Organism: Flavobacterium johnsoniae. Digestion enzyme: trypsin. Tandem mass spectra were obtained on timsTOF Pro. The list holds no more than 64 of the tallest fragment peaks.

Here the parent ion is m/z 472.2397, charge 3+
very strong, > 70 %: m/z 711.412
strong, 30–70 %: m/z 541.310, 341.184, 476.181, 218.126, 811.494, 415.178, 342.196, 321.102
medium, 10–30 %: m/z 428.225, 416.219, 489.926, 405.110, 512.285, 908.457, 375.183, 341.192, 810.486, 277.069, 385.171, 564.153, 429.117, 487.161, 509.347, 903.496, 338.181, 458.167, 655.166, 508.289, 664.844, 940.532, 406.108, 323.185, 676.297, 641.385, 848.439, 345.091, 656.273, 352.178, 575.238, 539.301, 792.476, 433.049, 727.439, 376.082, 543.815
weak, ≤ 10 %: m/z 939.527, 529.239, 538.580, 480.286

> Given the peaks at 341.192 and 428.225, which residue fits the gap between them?
The residue matching the gap of 87.033 is serine (S), residue mass 87.032.

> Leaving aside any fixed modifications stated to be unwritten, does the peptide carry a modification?
Yes, specifically carbamidomethylation on C3.

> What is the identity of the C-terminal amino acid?
Lysine, written K.

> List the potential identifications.
SIC[+57.0215]DEVAVISHGK
Confidence: firm

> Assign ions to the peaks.
y3+ 341.192
y4+ 428.225
y5+ 541.310
y7+ 711.412
y8+ 810.486
y9+ 939.527
b4+ 476.181
y3-H2O+ 323.185
y8-H2O+ 792.476
b4-H2O+ 458.167
internal-ISH 338.181
internal-C[+57.0215]DE 405.110

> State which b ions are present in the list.
b4.

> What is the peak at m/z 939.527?
The peak at m/z 939.527 is the ion y9+, which here means the last 9 residues (EVAVISHGK), charge 1+.

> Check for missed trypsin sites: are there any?
There are none.